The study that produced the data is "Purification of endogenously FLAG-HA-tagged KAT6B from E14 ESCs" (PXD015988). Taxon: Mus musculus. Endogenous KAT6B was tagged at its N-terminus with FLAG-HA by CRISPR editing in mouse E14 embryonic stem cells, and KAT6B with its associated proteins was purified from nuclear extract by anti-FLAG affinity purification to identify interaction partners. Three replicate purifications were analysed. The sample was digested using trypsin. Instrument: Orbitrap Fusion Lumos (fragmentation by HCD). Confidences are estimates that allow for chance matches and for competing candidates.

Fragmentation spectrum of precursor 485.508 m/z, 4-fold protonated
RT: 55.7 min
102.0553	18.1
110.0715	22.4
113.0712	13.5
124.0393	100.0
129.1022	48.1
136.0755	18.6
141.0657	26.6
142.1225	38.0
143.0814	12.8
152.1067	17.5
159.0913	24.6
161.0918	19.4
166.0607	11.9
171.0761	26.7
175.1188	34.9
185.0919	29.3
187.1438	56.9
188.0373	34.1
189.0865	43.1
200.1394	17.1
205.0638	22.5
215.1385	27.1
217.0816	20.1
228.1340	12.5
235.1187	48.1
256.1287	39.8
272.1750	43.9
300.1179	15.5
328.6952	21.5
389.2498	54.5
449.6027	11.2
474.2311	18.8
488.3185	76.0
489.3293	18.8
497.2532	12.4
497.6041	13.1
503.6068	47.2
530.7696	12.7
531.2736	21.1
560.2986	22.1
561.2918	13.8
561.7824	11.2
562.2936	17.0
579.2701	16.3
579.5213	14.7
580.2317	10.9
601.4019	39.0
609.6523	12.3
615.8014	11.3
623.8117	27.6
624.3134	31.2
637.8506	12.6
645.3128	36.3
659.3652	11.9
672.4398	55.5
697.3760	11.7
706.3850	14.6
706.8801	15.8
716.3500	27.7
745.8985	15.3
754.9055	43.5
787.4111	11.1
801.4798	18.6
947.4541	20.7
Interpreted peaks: 175.1188 -> y1 +R, 389.2498 -> y3 +TI, 488.3185 -> y4 +V, 601.4019 -> y5 +L, 672.4398 -> y6 +A, 801.4798 -> y7 +E, 637.8506 -> y11^2, 706.3850 -> y12^2 +H, 754.9055 -> y13^2 +P, 503.6068 -> y13^3, 215.1385 -> b2 +LT, 697.3760 -> y12-H2O^2, 745.8985 -> y13-H2O^2, 187.1438 -> a2, 580.2317 -> internal PHTED, 102.0553 -> imm. E, 110.0715 -> imm. H, 706.8801 -> y12^2 M+1
Proposed peptides:
1. LTSEPHTEDKEALVTIR - confident
Mods: none
Molecular formula: C83H139N23O30
Backbone bonds with an ion: 10 of 16
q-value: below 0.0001
Protein: Ataxin-10 (Atxn10, P28658)
Position in protein: 289-305
Order not shown by the fragments: L1-T2, S3-E4, T7-K10, T15-I16